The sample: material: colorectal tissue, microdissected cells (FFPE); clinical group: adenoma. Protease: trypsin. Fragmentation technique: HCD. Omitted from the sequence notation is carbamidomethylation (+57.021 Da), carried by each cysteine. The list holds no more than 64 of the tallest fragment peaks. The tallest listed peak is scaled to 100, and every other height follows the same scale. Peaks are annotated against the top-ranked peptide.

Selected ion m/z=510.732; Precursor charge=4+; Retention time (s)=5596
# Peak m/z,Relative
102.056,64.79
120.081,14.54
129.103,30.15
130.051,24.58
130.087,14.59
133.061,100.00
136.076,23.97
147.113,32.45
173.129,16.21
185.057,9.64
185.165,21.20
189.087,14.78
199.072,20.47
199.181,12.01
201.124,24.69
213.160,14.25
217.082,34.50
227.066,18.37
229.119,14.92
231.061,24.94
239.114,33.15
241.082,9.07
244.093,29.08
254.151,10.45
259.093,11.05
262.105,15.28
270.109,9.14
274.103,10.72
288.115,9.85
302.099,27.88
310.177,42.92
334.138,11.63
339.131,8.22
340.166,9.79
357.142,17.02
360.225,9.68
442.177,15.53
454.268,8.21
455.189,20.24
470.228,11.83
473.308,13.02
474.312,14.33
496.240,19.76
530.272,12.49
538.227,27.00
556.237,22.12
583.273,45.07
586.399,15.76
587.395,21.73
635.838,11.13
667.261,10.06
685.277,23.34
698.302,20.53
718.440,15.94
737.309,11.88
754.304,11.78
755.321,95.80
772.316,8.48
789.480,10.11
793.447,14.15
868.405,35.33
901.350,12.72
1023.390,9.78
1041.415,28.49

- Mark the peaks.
  y1 (147.113); y2 (310.177); y4 (496.240); y5 (583.273); y6 (698.302); y7 (755.321); y8 (868.405); b2 (239.114); b4 (455.189); b5 (556.237); b6 (685.277); b7 (772.316); b8 (901.350); y1-H2O (129.103); y1-NH3 (130.087); y7-H2O (737.309); b5-H2O (538.227); b6-H2O^2 (334.138); b7-H2O (754.304); b8-H2O^2 (442.177); b10-H2O (1041.415); int. SI-CO (173.129); int. TD-CO (189.087); int. TD-H2O (199.072); int. SI (201.124); int. TD (217.082); int. SGE (274.103); Imm-E (102.056); Imm-Y (136.076)

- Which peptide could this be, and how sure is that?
  THTDTESEASILGDSGEYK
Reliability: near certain
Next best: none close

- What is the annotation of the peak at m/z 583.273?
  The peak at m/z 583.273 is assigned to y5, which represents the last 5 residues (SGEYK), charge 1+.

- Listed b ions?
  b2, b4, b5, b6, b7 and b8.

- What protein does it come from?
  Peptidyl-tRNA hydrolase 2, mitochondrial (PTRH2, Q9Y3E5), residues 48 to 66.

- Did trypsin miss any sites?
  None.